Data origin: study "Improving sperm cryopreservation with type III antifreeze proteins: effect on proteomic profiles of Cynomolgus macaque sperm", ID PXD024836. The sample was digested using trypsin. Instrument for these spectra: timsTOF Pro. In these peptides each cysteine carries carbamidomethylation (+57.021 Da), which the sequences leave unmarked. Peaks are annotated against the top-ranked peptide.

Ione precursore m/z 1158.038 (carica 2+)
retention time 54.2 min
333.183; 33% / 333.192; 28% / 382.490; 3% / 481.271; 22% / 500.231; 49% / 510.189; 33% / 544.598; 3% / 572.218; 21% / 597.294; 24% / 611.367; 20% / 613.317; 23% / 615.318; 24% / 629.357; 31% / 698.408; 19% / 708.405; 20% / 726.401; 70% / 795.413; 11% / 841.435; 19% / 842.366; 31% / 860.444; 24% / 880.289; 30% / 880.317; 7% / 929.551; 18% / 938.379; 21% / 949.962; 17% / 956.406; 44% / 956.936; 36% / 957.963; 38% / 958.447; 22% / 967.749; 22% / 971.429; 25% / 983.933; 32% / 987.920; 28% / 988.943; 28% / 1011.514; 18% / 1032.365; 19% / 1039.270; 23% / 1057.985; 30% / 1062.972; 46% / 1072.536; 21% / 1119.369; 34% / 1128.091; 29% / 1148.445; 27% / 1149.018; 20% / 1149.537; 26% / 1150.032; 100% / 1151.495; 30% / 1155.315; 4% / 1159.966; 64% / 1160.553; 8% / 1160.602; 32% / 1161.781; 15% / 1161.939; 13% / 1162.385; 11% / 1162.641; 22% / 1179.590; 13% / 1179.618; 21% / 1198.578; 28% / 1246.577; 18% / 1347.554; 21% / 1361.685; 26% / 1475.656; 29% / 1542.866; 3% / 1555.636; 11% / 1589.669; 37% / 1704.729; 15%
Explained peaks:
m/z 333.192: y2 +WK
m/z 597.294: y4 +YT
m/z 1475.656: y11
m/z 1589.669: y12 +N
m/z 1057.985: y17++
m/z 500.231: b5
m/z 613.317: b6 +I
m/z 726.401: b7 +L
m/z 938.379: y7-NH3
m/z 708.405: b7-H2O
m/z 1179.590: b11-H2O
m/z 698.408: a7
m/z 1149.018: precursor-H2O++
m/z 1149.537: precursor-NH3++
Shortlist:
* SLSDPILNQTQYNDEYTWK: leaning, 65%
Neutral mass: 2314.061 Da